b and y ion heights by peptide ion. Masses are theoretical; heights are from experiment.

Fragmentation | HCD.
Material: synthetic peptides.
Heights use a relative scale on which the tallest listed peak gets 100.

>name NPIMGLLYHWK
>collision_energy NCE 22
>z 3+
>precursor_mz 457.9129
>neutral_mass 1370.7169
                peak_mz    relative abundance %                   label
=======================================================================
                147.113                       4                      y1
                212.103                       7                      b2
                317.161                       9                   y4^2+
                325.187                      11                      b3
                333.192                       9                      y2
                373.703                      15                   y5^2+
                430.245                      16                   y6^2+
                456.228                       1                      b4
                458.756                     100                   y7^2+
                470.251                       9                      y3
                513.249                       5                      b5
                524.276                      60                   y8^2+
                580.818                      35                   y9^2+
                626.333                      11                      b6
                629.344                      40                  y10^2+
                633.314                      23                      y4
                739.417                       1                      b7
                746.398                      13                      y5
                916.504                      11                      y7
               1047.544                       4                      y8

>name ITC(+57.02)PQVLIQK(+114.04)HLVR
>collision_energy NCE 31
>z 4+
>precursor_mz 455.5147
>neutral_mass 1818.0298
                peak_mz    relative abundance %                   label
=======================================================================
                175.119                      28                      y1
                215.139                      11                      b2
                262.669                       5                   y4^2+
                274.187                      19                      y2
                336.542                       3                   y7^3+
                374.237                       5                   y8^3+
                375.170                      24                      b3
                383.738                      12                   y5^2+
                387.271                      29                      y3
                447.767                      27                   y6^2+
                472.222                       4                      b4
                482.296                      46                  y11^3+
                504.309                      88                   y7^2+
                524.330                      43                      y4
                535.640                      21                  y12^3+
                560.851                     100                   y8^2+
                600.281                      30                      b5
                610.385                      49                   y9^2+
                674.415                       9                  y10^2+
                699.349                      12                      b6
                722.941                      73                  y11^2+
                766.468                      35                      y5
                802.956                       2                  y12^2+
                894.527                      43                      y6
               1007.611                      17                      y7
               1120.695                       9                      y8
               1219.763                       4                      y9

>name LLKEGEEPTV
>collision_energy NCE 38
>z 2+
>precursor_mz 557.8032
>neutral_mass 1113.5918
                peak_mz    relative abundance %                   label
=======================================================================
                118.086                      32                      y1
                219.134                      66                      y2
                227.175                      31                      b2
                316.187                     100                      y3
                355.270                       7                      b3
                445.229                       7                      y4
                448.740                       2                   b8^2+
                484.313                      33                      b4
                541.334                       6                      b5
                799.420                      55                      b7
                888.431                      38                      y8
                997.520                       4                      b9
               1001.515                      10                      y9